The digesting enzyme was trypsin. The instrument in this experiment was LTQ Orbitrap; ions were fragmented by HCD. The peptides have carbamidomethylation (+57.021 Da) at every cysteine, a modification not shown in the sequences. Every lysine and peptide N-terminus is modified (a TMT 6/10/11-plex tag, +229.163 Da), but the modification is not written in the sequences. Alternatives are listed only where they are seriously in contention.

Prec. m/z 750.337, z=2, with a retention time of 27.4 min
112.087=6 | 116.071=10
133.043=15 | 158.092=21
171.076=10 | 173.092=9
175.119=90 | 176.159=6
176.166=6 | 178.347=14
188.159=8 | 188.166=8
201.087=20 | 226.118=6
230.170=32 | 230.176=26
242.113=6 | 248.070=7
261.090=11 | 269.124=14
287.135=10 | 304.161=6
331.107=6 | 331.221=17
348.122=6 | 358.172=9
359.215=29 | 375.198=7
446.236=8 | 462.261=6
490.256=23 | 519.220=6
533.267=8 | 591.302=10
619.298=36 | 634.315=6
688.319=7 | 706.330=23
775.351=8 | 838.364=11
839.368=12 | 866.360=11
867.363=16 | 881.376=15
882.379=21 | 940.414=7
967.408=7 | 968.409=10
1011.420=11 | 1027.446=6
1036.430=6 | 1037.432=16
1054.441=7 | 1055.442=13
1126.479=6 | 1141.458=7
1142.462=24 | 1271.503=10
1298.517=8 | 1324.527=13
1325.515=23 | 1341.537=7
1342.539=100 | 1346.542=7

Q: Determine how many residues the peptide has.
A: Number of residues: 11.

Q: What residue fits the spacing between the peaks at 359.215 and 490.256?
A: The step is 131.041; methionine (M) has residue mass 131.040 and matches it.

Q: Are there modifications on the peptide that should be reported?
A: The answer is no.

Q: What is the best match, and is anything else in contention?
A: EMESCTSAAER [99%]

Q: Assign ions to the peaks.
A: immonium R-NH3 at 112.09, immonium C(cam) at 133.04, y_1-NH3 at 158.09, y_1 at 175.12, whole tag at 230.17, y_2-NH3 at 287.14, y_2 at 304.16, a_1 at 331.22, int MES at 348.12, y_3-NH3 at 358.17, b_1 at 359.22, y_3 at 375.20, y_4 at 446.24, a_2 at 462.26, b_2 at 490.26, y_5 at 533.27, a_3 at 591.30, b_3 at 619.30, y_6 at 634.32, b_4-H2O at 688.32, b_4 at 706.33, a_5 at 838.36, a_5 iso1 at 839.37, b_5 at 866.36, y_8 at 881.38, b_6 at 967.41, b_7-H2O at 1036.43, b_7 at 1054.44, y_10 at 1141.46

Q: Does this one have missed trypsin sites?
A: The peptide contains none.